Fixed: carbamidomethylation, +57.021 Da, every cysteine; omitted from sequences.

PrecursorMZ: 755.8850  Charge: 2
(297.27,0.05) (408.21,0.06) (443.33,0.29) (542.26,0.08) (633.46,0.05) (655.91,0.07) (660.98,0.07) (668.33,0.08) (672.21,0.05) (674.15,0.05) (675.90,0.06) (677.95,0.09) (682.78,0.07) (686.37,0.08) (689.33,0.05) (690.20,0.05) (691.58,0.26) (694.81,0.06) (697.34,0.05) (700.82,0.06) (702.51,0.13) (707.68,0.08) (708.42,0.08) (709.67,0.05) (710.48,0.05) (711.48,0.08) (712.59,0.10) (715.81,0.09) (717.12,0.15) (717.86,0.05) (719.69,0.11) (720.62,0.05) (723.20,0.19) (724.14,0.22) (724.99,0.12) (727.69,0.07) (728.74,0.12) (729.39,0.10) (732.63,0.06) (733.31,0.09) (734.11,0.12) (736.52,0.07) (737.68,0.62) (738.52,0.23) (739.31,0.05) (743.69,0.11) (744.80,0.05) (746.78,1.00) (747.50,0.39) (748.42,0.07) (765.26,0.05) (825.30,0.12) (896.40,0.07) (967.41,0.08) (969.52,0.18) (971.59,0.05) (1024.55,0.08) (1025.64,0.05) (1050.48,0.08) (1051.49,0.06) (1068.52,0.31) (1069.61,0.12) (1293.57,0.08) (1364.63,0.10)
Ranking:
* ERQQPGEAATPQAK - very high, 99%
Elemental formula: C62H103N21O23; Mass error: +1.2 ppm; Bond coverage: 9 of 13; Order taken from the database: R2-Q4, P5-G6, P11-Q12
Explained peaks: y4 = 443.33 | y7 +AAT = 686.37 | y8^2+ +E = 408.21 | y10 +PG = 969.52 | y13^2+ +RQQ = 691.58 | b4 = 542.26 | b7 +PGE = 825.30 | b8 +A = 896.40 | b9 +A = 967.41 | b10 +T = 1068.52 | b12 +PQ = 1293.57 | b13 +A = 1364.63 | b10-H2O = 1050.48 | a6 = 668.33 | parent-H2O^2+ = 746.78 | b10 isotope = 1069.61

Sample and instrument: Synthetic tryptic peptide pools, 1 h LC gradient, Orbitrap Fusion Lumos, DDA with HCD, ion trap CID, ETD fragmentation methods. Conditions of this sample: run type: standard; material: synthetic tryptic peptide pool. Method used for fragmentation: CID. Low-resolution MS/MS; allow 0.5 m/z on fragment masses. The sample consists of synthetic peptides.